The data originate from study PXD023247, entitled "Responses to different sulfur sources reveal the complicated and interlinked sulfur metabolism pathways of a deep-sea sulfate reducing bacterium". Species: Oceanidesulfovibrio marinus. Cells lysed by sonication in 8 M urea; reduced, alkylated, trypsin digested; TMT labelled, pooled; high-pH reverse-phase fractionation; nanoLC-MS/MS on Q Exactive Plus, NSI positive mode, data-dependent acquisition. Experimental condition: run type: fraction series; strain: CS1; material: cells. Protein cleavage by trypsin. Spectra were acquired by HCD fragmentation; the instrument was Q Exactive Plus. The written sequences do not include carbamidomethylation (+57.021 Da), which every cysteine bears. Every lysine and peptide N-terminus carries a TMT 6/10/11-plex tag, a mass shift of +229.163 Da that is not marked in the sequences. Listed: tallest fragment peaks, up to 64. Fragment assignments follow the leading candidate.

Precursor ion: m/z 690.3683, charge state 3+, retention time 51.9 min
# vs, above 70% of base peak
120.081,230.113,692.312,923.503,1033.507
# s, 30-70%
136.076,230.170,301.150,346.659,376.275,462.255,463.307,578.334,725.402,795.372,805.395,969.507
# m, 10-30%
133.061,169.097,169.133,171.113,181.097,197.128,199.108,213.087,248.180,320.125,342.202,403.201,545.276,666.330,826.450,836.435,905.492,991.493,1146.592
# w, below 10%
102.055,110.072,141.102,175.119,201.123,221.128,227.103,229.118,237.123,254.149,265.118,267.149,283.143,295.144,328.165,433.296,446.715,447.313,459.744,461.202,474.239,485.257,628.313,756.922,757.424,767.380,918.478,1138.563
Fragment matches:
y1+ +K 376.28
y2+ +S 463.31
y3+ +D 578.33
y4+ +F 725.40
y5+ +T 826.45
y6+ +P 923.50
y6++ 462.26
b2+ +ED 474.24
b3+ +A 545.28
b4+ +M[+15.9949] 692.31
b5+ +I 805.40
b6+ +L 918.48
b7+ +D 1033.51
b8+ +I 1146.59
y6-H2O+ 905.49
b4-CH4SO+ 628.31
b7-CH4SO+ 969.51
int PT-CO 171.11
int PT-H2O 181.10
int PT 199.11
int LD-CO 201.12
int LD 229.12
int ILD 342.20
int PTFD 461.20
imm(E) 102.06
imm(F) 120.08
whole tag 230.17
Sequence: EDAM[+15.9949]ILDIPTFDSK
Confidence in the match: 0.99
Modified residues: oxidation on M4
Elemental formula: C86[13C]8H151N17[15N]2O30S
Theoretical neutral mass: 2068.0804 Da
Error: +1.3 ppm
Matched intensity: 59%
Bond coverage: 12 of 13
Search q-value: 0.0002
Neutral mass: 2068.083 Da
Order taken from the database: E1-D2